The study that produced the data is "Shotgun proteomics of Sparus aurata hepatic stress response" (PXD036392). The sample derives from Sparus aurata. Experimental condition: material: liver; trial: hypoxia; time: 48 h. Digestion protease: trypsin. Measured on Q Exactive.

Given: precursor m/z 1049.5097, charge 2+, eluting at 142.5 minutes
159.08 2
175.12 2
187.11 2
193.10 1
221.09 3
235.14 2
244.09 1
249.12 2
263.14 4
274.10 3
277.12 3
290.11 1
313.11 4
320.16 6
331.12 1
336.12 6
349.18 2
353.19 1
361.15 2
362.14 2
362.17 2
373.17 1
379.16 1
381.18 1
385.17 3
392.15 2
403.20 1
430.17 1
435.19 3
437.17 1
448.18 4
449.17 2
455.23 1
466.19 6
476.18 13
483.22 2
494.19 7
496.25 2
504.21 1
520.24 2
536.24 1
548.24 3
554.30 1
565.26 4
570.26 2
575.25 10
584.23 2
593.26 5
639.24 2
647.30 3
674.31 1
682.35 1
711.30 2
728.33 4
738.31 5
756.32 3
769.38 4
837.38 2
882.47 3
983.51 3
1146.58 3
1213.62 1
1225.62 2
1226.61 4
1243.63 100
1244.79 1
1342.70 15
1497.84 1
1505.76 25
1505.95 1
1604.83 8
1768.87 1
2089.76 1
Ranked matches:
1) SADGYVYVPYTLSSVFSSR 99%
Mods: none
Formula: C96H140N22O31
Theoretical neutral mass: 2097.0055 Da
Bond coverage: 15 of 18
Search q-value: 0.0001
Protein's organism: Sparus aurata
Neutral mass: 2097.005 Da
Stretches of unproven order: S1-A2, S14-V15
Peak labels: 1243.63 y11, 1505.76 y13, 1342.70 y12, 476.18 b5-H2O, 575.25 b6-H2O, 1604.83 y14, 494.19 b5, 336.12 internal DGY, 466.19 a5, 320.16 internal GYV, 738.31 b7-H2O, 593.26 b6, 263.14 internal YV, 313.11 b4-H2O, 769.38 y7, 1226.61 y11-NH3, 728.33 a7, 565.26 a6, 756.32 b7, 983.51 y9, 435.19 internal DGYV, 221.09 internal GY, 1146.58 y10, 882.47 y8, 274.10 b3, 235.14 internal YV-CO, 1225.62 y11-H2O, 175.12 y1, 159.08 b2, 483.22 internal GYVY, 496.25 y4, 349.18 y3, 837.38 b8-H2O, 187.11 internal SV, 362.17 internal PYT, 331.12 b4, 193.10 internal GY-CO, 682.35 y6, 244.09 internal ADG